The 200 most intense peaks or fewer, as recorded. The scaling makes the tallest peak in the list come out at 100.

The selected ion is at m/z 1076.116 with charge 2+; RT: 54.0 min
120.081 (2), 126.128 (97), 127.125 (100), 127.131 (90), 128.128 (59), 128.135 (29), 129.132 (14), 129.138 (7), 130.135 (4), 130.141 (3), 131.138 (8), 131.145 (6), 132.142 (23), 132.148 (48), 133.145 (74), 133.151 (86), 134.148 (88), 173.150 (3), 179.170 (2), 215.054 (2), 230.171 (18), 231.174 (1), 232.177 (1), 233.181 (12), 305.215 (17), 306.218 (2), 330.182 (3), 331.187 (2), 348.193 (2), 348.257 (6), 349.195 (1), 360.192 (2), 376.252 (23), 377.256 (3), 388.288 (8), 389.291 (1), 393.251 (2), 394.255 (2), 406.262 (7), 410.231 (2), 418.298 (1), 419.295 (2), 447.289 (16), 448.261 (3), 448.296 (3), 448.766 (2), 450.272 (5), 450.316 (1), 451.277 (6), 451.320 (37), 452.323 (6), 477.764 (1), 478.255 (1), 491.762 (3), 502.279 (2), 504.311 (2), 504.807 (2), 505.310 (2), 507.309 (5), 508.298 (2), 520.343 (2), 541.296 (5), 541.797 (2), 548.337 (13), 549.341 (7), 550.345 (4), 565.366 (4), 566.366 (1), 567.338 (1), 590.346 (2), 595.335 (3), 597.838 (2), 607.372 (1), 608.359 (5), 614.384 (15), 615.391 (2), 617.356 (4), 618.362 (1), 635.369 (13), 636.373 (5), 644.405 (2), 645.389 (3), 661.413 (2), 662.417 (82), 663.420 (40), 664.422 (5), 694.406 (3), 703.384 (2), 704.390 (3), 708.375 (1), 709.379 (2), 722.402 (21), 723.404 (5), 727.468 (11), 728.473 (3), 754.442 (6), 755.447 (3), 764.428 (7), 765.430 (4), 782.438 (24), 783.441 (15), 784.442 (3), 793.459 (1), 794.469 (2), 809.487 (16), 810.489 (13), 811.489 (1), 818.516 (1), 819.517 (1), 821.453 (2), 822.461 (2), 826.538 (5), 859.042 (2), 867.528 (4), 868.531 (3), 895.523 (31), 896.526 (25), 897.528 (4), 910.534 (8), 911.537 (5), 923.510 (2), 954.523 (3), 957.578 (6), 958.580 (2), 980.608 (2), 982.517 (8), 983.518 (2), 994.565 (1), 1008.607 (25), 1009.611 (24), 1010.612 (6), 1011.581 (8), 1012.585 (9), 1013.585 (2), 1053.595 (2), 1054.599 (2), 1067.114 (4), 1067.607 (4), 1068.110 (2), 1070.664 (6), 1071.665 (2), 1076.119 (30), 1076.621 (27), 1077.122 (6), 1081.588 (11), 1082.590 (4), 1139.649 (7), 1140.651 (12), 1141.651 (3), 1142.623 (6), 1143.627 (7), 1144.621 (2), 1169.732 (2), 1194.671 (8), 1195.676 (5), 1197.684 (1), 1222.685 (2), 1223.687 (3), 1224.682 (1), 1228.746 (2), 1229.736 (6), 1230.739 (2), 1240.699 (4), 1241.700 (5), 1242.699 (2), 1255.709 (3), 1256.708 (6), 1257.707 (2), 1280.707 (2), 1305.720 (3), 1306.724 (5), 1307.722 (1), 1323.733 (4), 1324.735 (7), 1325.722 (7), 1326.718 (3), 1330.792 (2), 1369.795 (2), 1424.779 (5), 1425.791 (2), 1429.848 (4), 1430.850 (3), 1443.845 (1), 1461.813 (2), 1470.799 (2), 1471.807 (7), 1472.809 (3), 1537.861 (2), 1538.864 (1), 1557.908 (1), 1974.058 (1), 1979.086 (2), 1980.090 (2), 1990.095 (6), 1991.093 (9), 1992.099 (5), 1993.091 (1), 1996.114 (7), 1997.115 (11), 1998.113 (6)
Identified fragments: 126.128 -> reporter, 127.125 -> reporter, 127.131 -> reporter, 128.128 -> reporter, 128.135 -> reporter, 129.132 -> reporter, 129.138 -> reporter, 130.135 -> reporter, 130.141 -> reporter, 131.138 -> reporter, 131.145 -> reporter, 132.142 -> reporter, 132.148 -> reporter, 133.145 -> reporter, 133.151 -> reporter, 134.148 -> reporter, 305.215 -> whole tag, 306.218 -> whole tag isotope, 360.192 -> int(PYV), 406.262 -> b1, 451.320 -> y1, 452.323 -> y1 isotope, 507.309 -> b2, 590.346 -> b3-H2O, 608.359 -> b3, 614.384 -> y2, 615.391 -> y2 isotope, 694.406 -> a4, 703.384 -> int(PYVLMV), 704.390 -> b4-H2O, 722.402 -> b4, 723.404 -> b4 isotope, 727.468 -> y3, 728.473 -> y3 isotope, 826.538 -> y4, 954.523 -> a6, 957.578 -> y5, 958.580 -> y5 isotope, 982.517 -> b6, 983.518 -> b6 isotope, 1053.595 -> a7, 1054.599 -> a7 isotope, 1067.114 -> precursor-H2O^2, 1067.607 -> precursor-H2O^2 isotope, 1068.110 -> precursor-H2O^2 2nd isotope, 1070.664 -> y6, 1071.665 -> y6 isotope, 1076.119 -> precursor^2, 1076.621 -> precursor^2 isotope, 1077.122 -> precursor^2 2nd isotope, 1081.588 -> b7, 1082.590 -> b7 isotope, 1169.732 -> y7, 1194.671 -> b8, 1195.676 -> b8 isotope, 1325.722 -> b9, 1326.718 -> b9 isotope, 1424.779 -> b10, 1425.791 -> b10 isotope, 1429.848 -> y9, 1430.850 -> y9 isotope, 1537.861 -> b11, 1538.864 -> b11 isotope
Interpretation: [TMTpro]-TTTNPYVLMVLYK[TMTpro]
P(correct): 0.90
Modifications: a TMTpro tag on the N-terminus and a TMTpro tag on K13
Explained intensity: 57%
Protein's organism: Homo sapiens
Stretches of unproven order: P5-Y6

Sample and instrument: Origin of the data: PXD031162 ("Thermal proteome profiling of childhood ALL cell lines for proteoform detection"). The sample under study is from Homo sapiens. Conditions of this sample: material: cells; health: childhood B cell precursor acute lymphoblastic leukemia; extract: soluble protein after heat treatment; fraction: 56. Cleaved with trypsin. Acquired on Q Exactive HF with HCD.